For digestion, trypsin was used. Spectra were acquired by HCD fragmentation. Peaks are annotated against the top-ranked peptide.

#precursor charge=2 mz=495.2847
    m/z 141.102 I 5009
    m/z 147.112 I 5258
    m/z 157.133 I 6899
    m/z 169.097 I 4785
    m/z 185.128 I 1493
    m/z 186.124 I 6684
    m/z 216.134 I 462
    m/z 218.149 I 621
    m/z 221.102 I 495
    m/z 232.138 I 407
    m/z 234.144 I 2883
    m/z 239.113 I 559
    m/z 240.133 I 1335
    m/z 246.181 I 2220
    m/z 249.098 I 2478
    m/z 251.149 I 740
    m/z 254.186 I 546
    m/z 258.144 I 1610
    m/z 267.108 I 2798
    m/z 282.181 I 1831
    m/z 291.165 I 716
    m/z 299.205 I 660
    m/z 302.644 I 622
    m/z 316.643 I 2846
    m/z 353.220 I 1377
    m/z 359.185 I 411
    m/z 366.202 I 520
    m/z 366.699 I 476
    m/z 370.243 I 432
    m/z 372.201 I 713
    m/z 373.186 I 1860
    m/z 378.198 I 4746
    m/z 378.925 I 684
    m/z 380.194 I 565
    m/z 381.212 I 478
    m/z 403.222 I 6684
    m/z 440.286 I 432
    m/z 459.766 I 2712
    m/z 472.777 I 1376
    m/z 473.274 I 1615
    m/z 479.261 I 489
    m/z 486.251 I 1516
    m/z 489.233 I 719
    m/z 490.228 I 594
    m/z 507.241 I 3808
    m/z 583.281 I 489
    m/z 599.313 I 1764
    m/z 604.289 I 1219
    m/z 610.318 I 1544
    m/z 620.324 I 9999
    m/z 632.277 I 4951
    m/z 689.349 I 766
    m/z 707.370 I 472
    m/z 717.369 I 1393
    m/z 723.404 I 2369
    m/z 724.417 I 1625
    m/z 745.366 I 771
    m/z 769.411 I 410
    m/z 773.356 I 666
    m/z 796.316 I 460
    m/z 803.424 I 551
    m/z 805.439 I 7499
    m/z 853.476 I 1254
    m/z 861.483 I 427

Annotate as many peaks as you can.
y1 +K 147.11, y2 +S 234.14, y3 +G 291.17, y4 +S 378.20, y5 +E 507.24, y6 +L 620.32, y7 +K[Carbamidomethyl] 805.44, y7(2+) 403.22, y8(2+) +L 459.77, b2 +AL 185.13, b3 +K[Carbamidomethyl] 370.24, y2-H2O 216.13, y5-H2O 489.23, b3-NH3 353.22, a2 157.13, int LK[Carbamidomethyl] 299.21

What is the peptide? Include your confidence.
ALK[Carbamidomethyl]LESGSK
Match confidence: probable, 90%
Competing matches: none found

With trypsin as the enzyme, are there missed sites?
None.